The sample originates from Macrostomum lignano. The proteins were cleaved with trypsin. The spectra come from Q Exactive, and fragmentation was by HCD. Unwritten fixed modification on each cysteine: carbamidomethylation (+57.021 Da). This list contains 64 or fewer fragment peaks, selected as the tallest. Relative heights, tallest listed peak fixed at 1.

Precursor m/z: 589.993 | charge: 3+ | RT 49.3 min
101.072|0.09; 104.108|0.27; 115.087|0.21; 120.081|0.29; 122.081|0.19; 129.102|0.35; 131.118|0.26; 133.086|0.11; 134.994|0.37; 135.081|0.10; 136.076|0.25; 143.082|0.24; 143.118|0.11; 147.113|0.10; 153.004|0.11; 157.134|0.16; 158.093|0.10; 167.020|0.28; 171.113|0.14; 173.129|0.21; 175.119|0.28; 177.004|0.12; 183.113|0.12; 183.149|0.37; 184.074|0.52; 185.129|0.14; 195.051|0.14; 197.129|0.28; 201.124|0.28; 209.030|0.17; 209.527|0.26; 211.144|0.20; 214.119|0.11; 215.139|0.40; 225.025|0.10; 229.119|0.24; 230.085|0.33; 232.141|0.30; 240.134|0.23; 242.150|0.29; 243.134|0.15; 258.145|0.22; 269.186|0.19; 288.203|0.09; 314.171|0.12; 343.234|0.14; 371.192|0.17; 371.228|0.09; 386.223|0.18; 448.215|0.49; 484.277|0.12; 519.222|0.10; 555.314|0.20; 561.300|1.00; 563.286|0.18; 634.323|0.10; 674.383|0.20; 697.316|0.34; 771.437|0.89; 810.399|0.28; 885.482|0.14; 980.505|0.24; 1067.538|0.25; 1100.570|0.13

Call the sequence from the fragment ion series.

The precursor's neutral mass is 1766.957 Da, given m/z 589.993 and charge 3+.

y ions read from the C-terminal end; the starting point is water plus a proton (19.018):
y1 175.119: +156.101 = R
y2 232.141: +57.022 = G
y4 448.215: +216.074 = a gap, perhaps D + T, or E + S
y5 561.300: +113.085 = L/I
y6 674.383: +113.083 = L/I
y7 771.437: +97.054 = P
y8 885.482: +114.045 = N
y? 1100.570: +215.088 = a gap, perhaps N + T, or Q + S
Remaining mass between the last y ion and MH+: 667.39 = a stretch that the mass alone does not identify

The b ions, taken from the N-terminus, build up from a proton (1.007):
b2 143.082: +142.075 = tentatively A + A
b3 242.150: +99.068 = V
b4 371.192: +129.042 = E
b5 484.277: +113.085 = L/I
b6 555.314: +71.037 = A

Between the cleavages of b 555.314 and y 1100.570, by the precursor mass: 113.09 = L/I

Result: [gap 142.075]VELAL[gap 215.088]NPLL[gap 216.074]GR, incomplete where a mass is shown. L is written for L/I.

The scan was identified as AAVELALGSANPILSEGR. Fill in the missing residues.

- AA: calculated 142.074, observed 142.075
- GSA: calculated 215.091, observed 215.088
- SE: calculated 216.075, observed 216.074
Peptide mass: 1766.953 Da (calculated).

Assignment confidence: 0.99
Explained peaks: {"115.087": "a2", "143.082": "b2", "158.093": "y1-NH3", "175.119": "y1", "232.141": "y2", "242.150": "b3", "314.171": "int ELA", "371.192": "b4", "386.223": "y7++", "448.215": "y4", "484.277": "b5", "555.314": "b6", "561.300": "y5", "674.383": "y6", "771.437": "y7", "885.482": "y8", "980.505": "b11-NH3", "1100.570": "y11"}
Probable co-eluting peptide: ISGLIYEETR/2 at m/z 590.81, with b2 201.124, b3 258.145, b4 371.228, y5 697.316, y6 810.399, y9 1067.538